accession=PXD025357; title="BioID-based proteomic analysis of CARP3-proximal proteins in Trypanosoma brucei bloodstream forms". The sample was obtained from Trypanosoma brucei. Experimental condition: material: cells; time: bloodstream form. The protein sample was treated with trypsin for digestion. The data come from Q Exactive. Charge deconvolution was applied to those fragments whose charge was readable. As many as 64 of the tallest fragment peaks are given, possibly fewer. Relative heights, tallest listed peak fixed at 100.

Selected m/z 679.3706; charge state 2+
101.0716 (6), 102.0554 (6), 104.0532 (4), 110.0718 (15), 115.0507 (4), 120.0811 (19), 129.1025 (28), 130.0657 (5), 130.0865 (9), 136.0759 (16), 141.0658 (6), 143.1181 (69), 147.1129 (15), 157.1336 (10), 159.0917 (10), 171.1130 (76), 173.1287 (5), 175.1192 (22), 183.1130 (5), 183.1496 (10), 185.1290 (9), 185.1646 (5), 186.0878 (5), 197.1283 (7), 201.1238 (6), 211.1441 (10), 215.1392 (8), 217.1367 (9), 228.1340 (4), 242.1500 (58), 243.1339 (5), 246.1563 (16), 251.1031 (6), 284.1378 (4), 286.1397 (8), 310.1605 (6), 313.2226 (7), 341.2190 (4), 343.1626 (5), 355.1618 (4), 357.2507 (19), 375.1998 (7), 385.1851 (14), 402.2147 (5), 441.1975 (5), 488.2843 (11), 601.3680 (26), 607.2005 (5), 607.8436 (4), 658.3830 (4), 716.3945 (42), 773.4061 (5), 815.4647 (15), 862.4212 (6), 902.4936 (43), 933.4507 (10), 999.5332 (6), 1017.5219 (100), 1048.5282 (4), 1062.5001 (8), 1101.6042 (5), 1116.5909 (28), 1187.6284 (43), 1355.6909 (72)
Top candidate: AVAVDSVDIIEAR
Certainty: almost certain, 99%
Molecular formula: C58H100N16O21
Theoretical neutral mass: 1356.7249 Da
Mass error: +1.3 ppm
Explained intensity: 59%
Backbone bonds with an ion: 11 of 12
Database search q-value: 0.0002
Protein match: Serine/threonine-protein phosphatase 4 regulatory subunit 4 (Tb11.02.2560, Q385S3)
Position in protein: 672-684
Observed mass: 1356.727 Da
Stretches of unproven order: A1-V2
Interpreted peaks:
- E immonium, 102.0554
- a2, 143.1181
- b2, 171.1130
- y1, 175.1192
- int. IE-CO, 215.1392
- b3, 242.1500
- int. IE, 243.1339
- y2, 246.1563
- int. AVD, 286.1397
- a4, 313.2226
- b4, 341.2190
- y3, 375.1998
- y4, 488.2843
- y5, 601.3680
- y6, 716.3945
- y7, 815.4647
- y8, 902.4936
- y9, 1017.5219
- y10, 1116.5909
- y11, 1187.6284